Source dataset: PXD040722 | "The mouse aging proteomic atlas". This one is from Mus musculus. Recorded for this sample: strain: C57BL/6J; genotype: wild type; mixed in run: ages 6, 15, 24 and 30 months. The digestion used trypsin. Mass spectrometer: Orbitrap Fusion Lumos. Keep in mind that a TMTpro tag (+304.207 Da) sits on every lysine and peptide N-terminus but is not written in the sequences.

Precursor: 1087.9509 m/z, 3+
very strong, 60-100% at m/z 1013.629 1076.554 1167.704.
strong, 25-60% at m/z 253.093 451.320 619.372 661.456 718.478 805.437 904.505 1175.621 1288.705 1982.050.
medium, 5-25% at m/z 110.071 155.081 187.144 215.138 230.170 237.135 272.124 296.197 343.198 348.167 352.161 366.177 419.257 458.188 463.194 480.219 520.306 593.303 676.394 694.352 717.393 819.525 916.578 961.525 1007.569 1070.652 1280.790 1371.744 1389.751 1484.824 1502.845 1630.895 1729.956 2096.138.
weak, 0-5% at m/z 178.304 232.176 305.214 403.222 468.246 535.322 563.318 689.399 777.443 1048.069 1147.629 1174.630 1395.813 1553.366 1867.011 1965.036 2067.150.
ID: NTVGEVGDVITIQVHDIPGPPTGPIK
P(correct): 0.99
Could also be: none
Modifications: only the fixed ones
Chemical formula: C134[13C]14H243N33[15N]4O44
Monoisotopic mass: 3260.8266 Da
Precursor mass error: +1.3 ppm
Intensity explained: 89%
Bonds covered: 24 of 25
From protein: Titin (Ttn, A2ASS6)
Residues: 22931-22956
Peak assignments: y1 = 451.32, y3 = 661.46, y4 = 718.48, y5 = 819.53, y6 = 916.58, y7 = 1013.63, y8 = 1070.65, y9 = 1167.70, y10 = 1280.79, y11 = 1395.81, b1 = 419.26, b2 = 520.31, b3 = 619.37, b4 = 676.39, b5 = 805.44, b6 = 904.51, b7 = 961.53, b8 = 1076.55, b9 = 1175.62, b10 = 1288.71, b11 = 1389.75, b12 = 1502.85, b13 = 1630.90, b14 = 1729.96, b15 = 1867.01, b16 = 1982.05, b17(2+) = 1048.07, y11-H2O(2+) = 689.40, b11-H2O = 1371.74, b12-H2O = 1484.82, b16-NH3 = 1965.04, a5 = 777.44, a9 = 1147.63, internal PG = 155.08, internal IT-CO = 187.14, internal IT = 215.14, internal VH = 237.14, internal HD = 253.09, internal VGD = 272.12, internal TIQ = 343.20, internal VHD = 352.16, internal HDI = 366.18, internal QVHD = 480.22, internal PPTGPI = 563.32, imm(H) = 110.07, tag ion = 305.21